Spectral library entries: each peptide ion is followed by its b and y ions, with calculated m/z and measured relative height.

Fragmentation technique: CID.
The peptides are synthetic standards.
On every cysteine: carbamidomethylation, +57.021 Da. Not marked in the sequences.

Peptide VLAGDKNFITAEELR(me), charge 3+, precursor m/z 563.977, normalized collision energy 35
739.386 100 (y13++)
732.389 72 (y6+)
479.771 44 (b9++)
845.473 30 (y7+)
366.698 25 (y6++)
631.341 22 (y5+)
302.219 18 (y2+)
423.229 15 (b8++)
530.295 15 (b10++)
958.536 15 (b9+)
431.261 14 (y3+)
213.160 12 (b2+)
703.867 12 (y12++)
694.856 10 (b13++)
630.335 9 (b12++)
795.928 4 (y14++)
284.197 3 (b3+)
316.174 3 (y5++)
456.245 3 (b5+)
189.135 2 (y1+)
560.304 2 (y4+)
675.357 2 (y11++)
751.398 2 (b14++)
1059.583 2 (b10+)
617.843 1 (y10++)

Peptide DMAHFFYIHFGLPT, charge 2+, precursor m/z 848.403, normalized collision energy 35
740.348 100 (b12++)
683.805 56 (b11++)
1479.688 44 (b12+)
788.874 32 (b13++)
1025.455 23 (b8+)
689.851 19 (y11++)
1094.567 18 (y9+)
1162.514 17 (b9+)
1241.635 15 (y10+)
602.239 14 (b5+)
671.351 14 (y6+)
455.171 13 (b4+)
749.308 13 (b6+)
581.761 11 (b9++)
784.435 11 (y7+)
912.371 11 (b7+)
655.295 10 (b10++)
947.499 10 (y8+)
725.369 7 (y12++)
790.890 7 (y13++)
1309.582 6 (b10+)
534.292 4 (y5+)
1366.604 4 (b11+)
1378.694 2 (y11+)
330.202 1 (y3+)

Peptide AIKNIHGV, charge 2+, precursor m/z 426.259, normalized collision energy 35
667.389 100 (y6+)
334.198 99 (y6++)
339.208 78 (b6++)
539.294 49 (y5+)
367.719 38 (b7++)
390.740 28 (y7++)
312.167 27 (y3+)
540.350 24 (b5+)
677.409 19 (b6+)
185.128 18 (b2+)
175.108 10 (y2+)
313.223 5 (b3+)
780.473 1 (y7+)

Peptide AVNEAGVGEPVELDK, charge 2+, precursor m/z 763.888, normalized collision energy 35
886.452 100 (y8+)
700.388 48 (y6+)
1042.542 47 (y10+)
678.836 38 (y13++)
641.325 26 (b7+)
827.389 20 (b9+)
829.430 19 (y7+)
1113.579 18 (y11+)
985.520 15 (y9+)
504.266 12 (y4+)
1265.637 12 (b13+)
1023.511 11 (b11+)
1152.553 11 (b12+)
698.347 9 (b8+)
375.224 8 (y3+)
485.235 8 (b5+)
542.257 7 (b6+)
728.370 6 (y14++)
262.140 5 (y2+)
1380.664 5 (b14+)
414.198 4 (b4+)
1242.621 4 (y12+)
285.156 2 (b3+)
521.774 2 (y10++)
1356.664 2 (y13+)
603.335 1 (y5+)

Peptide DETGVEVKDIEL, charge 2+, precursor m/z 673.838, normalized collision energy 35
608.291 100 (b11++)
1086.531 43 (b10+)
617.350 27 (y5+)
551.803 25 (y10++)
845.461 25 (y7+)
543.769 21 (b10++)
502.214 15 (b5+)
730.325 14 (b7+)
631.257 12 (b6+)
716.419 10 (y6+)
1215.574 9 (b11+)
1102.599 8 (y10+)
261.145 7 (y2+)
1001.551 7 (y9+)
403.146 4 (b4+)
616.324 4 (y11++)
858.420 4 (b8+)
944.530 4 (y8+)
973.447 4 (b9+)
245.077 3 (b2+)
346.124 3 (b3+)
472.769 3 (y8++)
487.227 3 (b9++)
489.255 2 (y4+)
374.229 1 (y3+)
429.714 1 (b8++)

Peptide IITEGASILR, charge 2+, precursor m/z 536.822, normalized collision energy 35
846.468 100 (y8+)
616.378 27 (y6+)
227.175 21 (b2+)
423.738 18 (y8++)
745.420 14 (y7+)
488.319 12 (y4+)
328.223 6 (b3+)
457.266 6 (b4+)
559.356 6 (y5+)
288.203 5 (y2+)
585.324 5 (b6+)
401.287 4 (y3+)
480.280 3 (y9++)
514.287 3 (b5+)
175.119 2 (y1+)
672.356 2 (b7+)
785.440 2 (b8+)
898.524 2 (b9+)
959.552 2 (y9+)

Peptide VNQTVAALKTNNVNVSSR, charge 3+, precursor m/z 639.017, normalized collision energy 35
627.844 100 (b12++)
562.294 58 (y5+)
677.378 31 (b13++)
783.934 30 (b15++)
349.183 29 (y3+)
775.406 27 (y7+)
661.363 20 (y6+)
889.449 15 (y8+)
463.277 12 (b9++)
495.752 12 (y9++)
513.801 12 (b10++)
925.547 11 (b9+)
448.251 10 (y4+)
990.496 10 (y9+)
734.399 9 (b14++)
827.450 9 (b16++)
570.822 7 (b11++)
262.151 6 (y2+)
542.293 4 (b5+)
613.330 3 (b6+)
616.341 3 (y11++)
684.367 3 (b7+)
1026.594 3 (b10+)
331.185 2 (y6++)
443.225 2 (b4+)
445.228 2 (y8++)
651.860 2 (y12++)
797.452 2 (b8+)
851.466 2 (y16++)
388.206 1 (y7++)
870.966 1 (b17++)
908.487 1 (y17++)

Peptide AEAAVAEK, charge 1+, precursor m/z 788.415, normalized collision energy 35
588.335 100 (y6+)
347.193 67 (y3+)
442.230 38 (b5+)
343.161 35 (b4+)
446.261 35 (y4+)
513.267 34 (b6+)
642.309 31 (b7+)
272.124 27 (b3+)
517.298 24 (y5+)
276.155 7 (y2+)
717.378 3 (y7+)

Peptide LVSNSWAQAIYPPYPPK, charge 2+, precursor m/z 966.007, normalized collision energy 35
698.387 100 (y6+)
1590.795 57 (b14+)
861.451 52 (y7+)
1233.626 50 (b11+)
341.218 35 (y3+)
1070.563 26 (b10+)
1045.572 18 (y9+)
957.479 16 (b9+)
1244.667 15 (y11+)
1173.630 11 (y10+)
974.535 8 (y8+)
687.346 6 (b6+)
886.442 6 (b8+)
859.930 5 (y15++)
715.877 4 (y12++)
1430.747 4 (y12+)
759.393 3 (y13++)
909.465 3 (y16++)
758.383 2 (b7+)
1330.679 2 (b12+)
1517.779 2 (y13+)
487.771 1 (y8++)
504.282 1 (y4+)
601.334 1 (y5+)

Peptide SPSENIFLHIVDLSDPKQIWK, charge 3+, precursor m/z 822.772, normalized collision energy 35
920.012 100 (y15++)
799.482 76 (y6+)
1033.575 56 (y17++)
1141.613 50 (y19++)
557.816 46 (y9++)
1098.097 39 (y18++)
976.554 37 (y16++)
846.478 32 (y14++)
400.245 30 (y6++)
1067.563 23 (b19++)
789.936 22 (y13++)
1001.541 21 (y8+)
1352.684 20 (b12+)
721.406 18 (y12++)
914.509 17 (y7+)
628.294 16 (b6+)
1160.602 16 (b20++)
1229.652 16 (y10+)
569.798 15 (b10++)
513.256 14 (b9++)
676.846 14 (b12++)
1025.505 13 (b9+)
1667.828 13 (b15+)
888.446 12 (b8+)
1114.625 12 (y9+)
1328.721 12 (y11+)
733.388 11 (b13++)
401.167 9 (b4+)
1138.589 9 (b10+)
1237.658 9 (b11+)
574.335 8 (y4+)
1011.021 8 (b18++)
333.192 7 (y2+)
446.276 7 (y3+)
515.210 7 (b5+)
664.864 7 (y11++)
615.330 6 (y10++)
702.430 6 (y5+)
775.362 6 (b7+)
619.332 5 (b11++)
776.904 4 (b14++)
1441.805 4 (y12+)
1465.769 4 (b13+)
272.124 3 (b3+)
834.417 3 (b15++)
882.944 3 (b16++)
946.991 3 (b17++)
1552.801 3 (b14+)
457.758 2 (y7++)
501.274 2 (y8++)
351.719 1 (y5++)
1190.139 1 (y20++)